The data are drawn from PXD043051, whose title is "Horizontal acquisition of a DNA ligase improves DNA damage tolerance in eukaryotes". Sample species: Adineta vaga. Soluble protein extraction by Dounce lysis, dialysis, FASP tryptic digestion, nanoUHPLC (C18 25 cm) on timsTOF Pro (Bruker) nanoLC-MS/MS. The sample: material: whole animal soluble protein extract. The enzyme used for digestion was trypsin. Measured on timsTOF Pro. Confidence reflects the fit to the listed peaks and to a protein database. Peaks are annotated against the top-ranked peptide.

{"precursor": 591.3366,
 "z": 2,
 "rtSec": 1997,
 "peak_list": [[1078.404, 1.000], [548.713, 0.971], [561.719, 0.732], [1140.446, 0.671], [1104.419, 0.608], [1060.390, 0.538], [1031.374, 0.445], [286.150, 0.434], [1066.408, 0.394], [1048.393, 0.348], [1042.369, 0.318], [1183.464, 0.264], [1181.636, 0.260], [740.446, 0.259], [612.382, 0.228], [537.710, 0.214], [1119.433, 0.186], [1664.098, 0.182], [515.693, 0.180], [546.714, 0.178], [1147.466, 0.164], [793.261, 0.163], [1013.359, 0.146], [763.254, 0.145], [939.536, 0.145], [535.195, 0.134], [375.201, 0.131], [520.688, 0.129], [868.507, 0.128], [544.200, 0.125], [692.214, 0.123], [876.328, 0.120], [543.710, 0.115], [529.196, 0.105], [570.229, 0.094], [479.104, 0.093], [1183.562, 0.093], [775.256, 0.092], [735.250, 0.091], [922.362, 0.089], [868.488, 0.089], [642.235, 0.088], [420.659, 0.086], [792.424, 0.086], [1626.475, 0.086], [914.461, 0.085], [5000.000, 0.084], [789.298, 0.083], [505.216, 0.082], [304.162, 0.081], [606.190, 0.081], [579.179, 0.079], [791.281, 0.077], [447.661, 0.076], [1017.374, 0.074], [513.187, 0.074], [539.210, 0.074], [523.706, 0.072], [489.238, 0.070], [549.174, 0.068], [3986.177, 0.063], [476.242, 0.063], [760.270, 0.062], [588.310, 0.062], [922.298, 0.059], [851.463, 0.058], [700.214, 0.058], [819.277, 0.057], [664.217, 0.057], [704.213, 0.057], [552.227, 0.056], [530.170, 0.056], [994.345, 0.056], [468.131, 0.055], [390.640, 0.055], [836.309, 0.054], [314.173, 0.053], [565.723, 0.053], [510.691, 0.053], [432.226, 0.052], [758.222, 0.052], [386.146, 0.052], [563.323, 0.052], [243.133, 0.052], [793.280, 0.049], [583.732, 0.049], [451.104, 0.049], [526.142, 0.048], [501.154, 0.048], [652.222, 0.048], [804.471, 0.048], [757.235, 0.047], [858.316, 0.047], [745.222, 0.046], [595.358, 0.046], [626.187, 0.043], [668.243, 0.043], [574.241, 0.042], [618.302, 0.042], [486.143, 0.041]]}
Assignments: [(612.382, "y6"), (740.446, "y7"), (868.507, "y8"), (939.536, "y9"), (243.133, "b2"), (314.173, "b3"), (595.358, "y6-NH3"), (851.463, "y8-NH3")]
Match: EIAQQGPLAVR (0.90)
Elemental formula: C51H88N16O16
Calculated monoisotopic mass: 1180.6564 Da
Precursor error: +1.9 ppm
Matched intensity: 7%
Cleavages seen: 4 of 10
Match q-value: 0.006
Order not fixed by the main ion series: E1-I2, G6-R11